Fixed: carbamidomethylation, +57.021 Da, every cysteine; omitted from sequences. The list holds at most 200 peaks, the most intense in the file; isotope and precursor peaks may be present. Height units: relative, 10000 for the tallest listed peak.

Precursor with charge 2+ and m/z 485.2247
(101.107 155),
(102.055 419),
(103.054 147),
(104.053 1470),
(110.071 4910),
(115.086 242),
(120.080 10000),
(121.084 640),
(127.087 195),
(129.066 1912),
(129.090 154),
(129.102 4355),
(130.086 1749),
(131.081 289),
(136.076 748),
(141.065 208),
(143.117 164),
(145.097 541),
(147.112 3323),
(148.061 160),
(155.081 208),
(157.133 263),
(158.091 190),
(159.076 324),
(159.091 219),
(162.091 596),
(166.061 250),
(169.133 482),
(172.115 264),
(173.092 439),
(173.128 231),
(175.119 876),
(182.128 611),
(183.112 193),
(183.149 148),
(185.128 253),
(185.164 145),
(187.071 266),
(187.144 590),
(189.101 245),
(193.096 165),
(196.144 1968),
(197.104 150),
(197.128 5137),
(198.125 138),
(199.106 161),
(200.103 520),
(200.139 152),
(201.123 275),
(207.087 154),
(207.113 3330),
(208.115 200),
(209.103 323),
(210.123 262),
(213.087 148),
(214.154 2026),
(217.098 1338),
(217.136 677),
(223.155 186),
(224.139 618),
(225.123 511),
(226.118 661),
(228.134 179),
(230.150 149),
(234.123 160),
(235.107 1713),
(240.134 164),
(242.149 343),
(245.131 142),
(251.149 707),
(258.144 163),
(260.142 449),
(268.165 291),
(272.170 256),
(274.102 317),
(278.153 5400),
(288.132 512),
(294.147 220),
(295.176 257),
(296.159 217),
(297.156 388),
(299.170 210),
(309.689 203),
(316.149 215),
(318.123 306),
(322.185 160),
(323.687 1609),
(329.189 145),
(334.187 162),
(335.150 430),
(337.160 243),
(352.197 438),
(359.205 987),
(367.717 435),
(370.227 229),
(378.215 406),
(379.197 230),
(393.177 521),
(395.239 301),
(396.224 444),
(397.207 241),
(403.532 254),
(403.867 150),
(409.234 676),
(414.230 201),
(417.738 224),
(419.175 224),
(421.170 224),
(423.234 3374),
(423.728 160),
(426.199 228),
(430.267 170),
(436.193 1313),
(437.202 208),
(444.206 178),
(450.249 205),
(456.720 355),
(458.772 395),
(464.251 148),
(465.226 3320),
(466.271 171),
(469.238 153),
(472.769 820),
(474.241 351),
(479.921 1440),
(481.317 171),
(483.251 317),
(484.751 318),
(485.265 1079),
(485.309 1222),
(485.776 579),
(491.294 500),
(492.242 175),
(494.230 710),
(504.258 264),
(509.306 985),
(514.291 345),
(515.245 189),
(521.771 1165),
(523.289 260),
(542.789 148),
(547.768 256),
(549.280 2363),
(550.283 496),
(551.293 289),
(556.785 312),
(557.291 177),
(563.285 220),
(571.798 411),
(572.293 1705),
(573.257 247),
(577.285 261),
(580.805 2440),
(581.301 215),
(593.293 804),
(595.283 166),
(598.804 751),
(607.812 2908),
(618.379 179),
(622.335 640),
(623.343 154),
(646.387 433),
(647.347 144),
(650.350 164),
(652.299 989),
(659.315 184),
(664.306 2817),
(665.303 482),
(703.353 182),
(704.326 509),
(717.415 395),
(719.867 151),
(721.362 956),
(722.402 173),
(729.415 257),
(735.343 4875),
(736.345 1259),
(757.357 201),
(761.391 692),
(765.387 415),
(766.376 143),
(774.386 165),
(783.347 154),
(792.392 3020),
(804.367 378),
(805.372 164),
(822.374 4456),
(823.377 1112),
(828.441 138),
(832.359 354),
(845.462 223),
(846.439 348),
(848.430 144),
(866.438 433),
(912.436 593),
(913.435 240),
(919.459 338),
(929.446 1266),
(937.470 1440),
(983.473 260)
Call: FSADLTCR [confident, 99%]
Modified residues: only the fixed ones
Elemental formula: C40H64N12O14S
Error: -3.8 ppm
Bond coverage: 7 of 7
Labelled peaks:
ion	m/z
y1 +R	175.119
y2 +C	335.150
y3 +T	436.193
y4 +L	549.280
y5 +D	664.306
y6 +A	735.343
y7 +S	822.374
b2 +FS	235.107
b4 +AD	421.170
y1-NH3	158.091
y2-NH3	318.123
y7-H2O	804.367
b2-H2O	217.098
b3-H2O	288.132
a2	207.113
internal SAD	274.102
imm. F	120.080
imm. F iso1	121.084
a2 iso1	208.115
y4 iso1	550.283
y5 iso1	665.303
y6 iso1	736.345
y7-H2O iso1	805.372
y7 iso1	823.377
Probably mixed in: QIATLHAQVTDMK (3+), giving y1 147.112, b2 242.149, y2 278.153, y3 393.177, b4 414.230, y4 494.230, y5 593.293, y7 792.392, y8 929.446

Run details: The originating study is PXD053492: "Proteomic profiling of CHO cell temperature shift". Biological source: Cricetulus griseus. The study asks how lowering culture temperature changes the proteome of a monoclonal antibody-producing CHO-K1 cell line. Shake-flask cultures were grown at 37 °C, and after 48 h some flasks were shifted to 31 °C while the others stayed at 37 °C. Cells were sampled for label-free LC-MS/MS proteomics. Conditions of this sample: strain: CHO-K1 (monoclonal antibody producing); material: cells; medium: SFM-II; treatment: 37 °C (no shift). Digestion enzyme: trypsin. Recorded with HCD fragmentation (instrument: Orbitrap Eclipse).